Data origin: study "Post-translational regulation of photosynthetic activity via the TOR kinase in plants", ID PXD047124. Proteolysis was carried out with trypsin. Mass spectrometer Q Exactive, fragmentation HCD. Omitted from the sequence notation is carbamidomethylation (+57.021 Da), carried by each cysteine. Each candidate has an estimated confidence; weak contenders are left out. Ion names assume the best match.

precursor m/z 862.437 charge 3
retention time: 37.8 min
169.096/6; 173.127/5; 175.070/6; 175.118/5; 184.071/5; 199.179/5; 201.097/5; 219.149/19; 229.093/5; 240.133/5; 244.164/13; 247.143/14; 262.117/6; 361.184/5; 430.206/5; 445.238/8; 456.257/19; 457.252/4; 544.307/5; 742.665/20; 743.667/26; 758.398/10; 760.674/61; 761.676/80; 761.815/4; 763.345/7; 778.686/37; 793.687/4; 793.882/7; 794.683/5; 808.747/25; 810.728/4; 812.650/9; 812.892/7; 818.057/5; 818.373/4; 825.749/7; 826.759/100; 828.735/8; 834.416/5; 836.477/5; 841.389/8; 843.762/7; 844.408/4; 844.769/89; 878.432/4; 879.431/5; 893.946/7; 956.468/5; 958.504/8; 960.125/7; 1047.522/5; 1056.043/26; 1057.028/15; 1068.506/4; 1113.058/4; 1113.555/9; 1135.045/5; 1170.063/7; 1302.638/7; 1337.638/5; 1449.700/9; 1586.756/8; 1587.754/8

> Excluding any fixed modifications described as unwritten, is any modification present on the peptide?
No, none.

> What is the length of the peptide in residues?
Number of residues: 23.

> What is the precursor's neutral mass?
2584.289 Da, where the mass equals 3 times (m/z − 1.00728).

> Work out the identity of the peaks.
y2 = 244.16, y4 = 445.24, y5 = 544.31, y7 = 758.40, y9 = 958.50, y12 = 1302.64, y13 = 1449.70, y14 = 1586.76, y14++ = 793.88, y16++ = 893.95, y19++ = 1056.04, y20++ = 1113.06, y21++ = 1170.06, b2 = 247.14, b3 = 361.18, y15-H2O++ = 834.42, y19-NH3++ = 1047.52, a2 = 219.15, y20++ isotope = 1113.56, y14 isotope = 1587.75

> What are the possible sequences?
1. VFNNPNITVHFNTETVDVVSNPK	0.99

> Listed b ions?
b2 and b3.